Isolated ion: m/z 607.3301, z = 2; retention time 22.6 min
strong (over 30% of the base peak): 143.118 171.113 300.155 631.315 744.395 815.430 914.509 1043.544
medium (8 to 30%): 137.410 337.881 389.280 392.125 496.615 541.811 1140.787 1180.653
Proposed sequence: AVEVALNDLNR
How sure: firm, 99%
PTMs: none
Formula: C51H88N16O18
Monoisotopic mass: 1212.6463 Da
Explained intensity: 78%
Cleavages seen: 5 of 10
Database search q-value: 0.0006
From protein: Propanediol utilization microcompartment protein PduB (CPZ25_010725, A0A4P9C8C6)
Position in protein: 130-140
Annotation: 143.118: a2, 171.113: b2, 300.155: b3, 631.315: y5, 744.395: y6, 815.430: y7, 914.509: y8, 1043.544: y9

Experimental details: Derived from Eubacterium maltosivorans. Peptides were generated by digestion with trypsin. Spectra from Orbitrap Exploris 480, fragmentation method HCD.